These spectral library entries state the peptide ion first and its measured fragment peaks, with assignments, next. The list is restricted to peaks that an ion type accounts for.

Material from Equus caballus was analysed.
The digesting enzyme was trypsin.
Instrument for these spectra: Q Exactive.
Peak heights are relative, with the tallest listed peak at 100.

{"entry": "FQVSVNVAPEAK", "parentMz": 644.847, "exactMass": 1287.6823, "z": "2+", "msms": [[120.08, 100, "imm. F"], [276.13, 38, "b2+"], [444.24, 36, "y4+"], [218.15, 17, "y2+"], [259.11, 13, "b2-NH3+"], [129.10, 12, "y1-H2O+"], [515.28, 11, "y5+"], [298.14, 11, "int(APE)"], [227.10, 9, "int(PE)"], [301.15, 8, "int(SVN)"], [147.11, 6, "y1+"], [214.12, 6, "int(VN)"], [914.49, 6, "y9+"], [728.39, 5, "y7+"], [200.14, 5, "y2-H2O+"], [1013.56, 5, "y10+"], [187.11, 5, "int(VS)"], [400.22, 5, "int(VSVN)"], [186.12, 4, "int(VN-CO)"], [248.14, 4, "a2+"], [199.11, 4, "int(PE-CO)"], [426.23, 3, "y4-H2O+"], [614.35, 3, "y6+"], [130.09, 3, "y1-NH3+"], [285.16, 3, "int(NVA)"], [228.13, 3, "int(QV)"], [169.10, 3, "int(AP)"], [101.07, 2, "imm. Q"], [268.17, 2, "int(VAP)"], [159.11, 2, "int(VS-CO)"], [375.20, 2, "b3+"], [141.10, 2, "int(AP-CO)"], [313.19, 2, "int(VNV)"], [329.18, 2, "y3-H2O+"], [382.21, 2, "int(NVAP)"], [827.46, 2, "y8+"], [102.06, 2, "imm. E"], [397.21, 1, "int(VAPE)"], [497.27, 1, "y5-H2O+"], [369.18, 1, "int(APEA)"], [347.19, 1, "y3+"]]}
Confidence: 0.99